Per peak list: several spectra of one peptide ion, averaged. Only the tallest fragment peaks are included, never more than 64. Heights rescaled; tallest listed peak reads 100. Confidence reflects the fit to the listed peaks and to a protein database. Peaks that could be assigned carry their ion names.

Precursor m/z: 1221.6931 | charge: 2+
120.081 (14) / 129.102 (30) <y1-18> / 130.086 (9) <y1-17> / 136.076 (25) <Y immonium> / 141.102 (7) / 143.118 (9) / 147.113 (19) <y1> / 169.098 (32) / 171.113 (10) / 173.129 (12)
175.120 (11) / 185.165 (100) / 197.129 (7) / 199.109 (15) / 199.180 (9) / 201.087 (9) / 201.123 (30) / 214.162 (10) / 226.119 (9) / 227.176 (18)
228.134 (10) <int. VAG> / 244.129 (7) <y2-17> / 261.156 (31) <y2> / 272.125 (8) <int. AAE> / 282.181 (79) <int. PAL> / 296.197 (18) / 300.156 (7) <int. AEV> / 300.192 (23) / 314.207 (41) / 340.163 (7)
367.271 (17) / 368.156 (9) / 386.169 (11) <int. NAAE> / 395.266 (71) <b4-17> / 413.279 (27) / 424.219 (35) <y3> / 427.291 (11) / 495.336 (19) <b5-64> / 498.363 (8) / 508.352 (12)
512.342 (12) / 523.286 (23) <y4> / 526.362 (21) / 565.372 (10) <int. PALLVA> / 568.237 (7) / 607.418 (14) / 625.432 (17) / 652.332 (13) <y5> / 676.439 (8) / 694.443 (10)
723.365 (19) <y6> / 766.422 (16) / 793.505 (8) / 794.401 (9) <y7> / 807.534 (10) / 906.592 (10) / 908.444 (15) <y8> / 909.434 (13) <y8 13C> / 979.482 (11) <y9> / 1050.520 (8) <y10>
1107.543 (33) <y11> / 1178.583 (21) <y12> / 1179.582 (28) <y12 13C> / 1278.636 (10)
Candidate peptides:
  KVLAM[Oxidation]LVPALLVAGAANAAEVYNK	confident, 98%
Elemental formula: C111H188N28O31S
Calculated mass: 2441.3716 Da
Intensity explained: 48%
Bonds covered: 12 of 23
From protein: Putative outer membrane protein YedS (yedS, P76335)
Protein's organism: Escherichia coli
Order not shown by the fragments: K1-V12

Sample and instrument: Taxonomy: Escherichia coli. The experiment used HCD for fragmentation.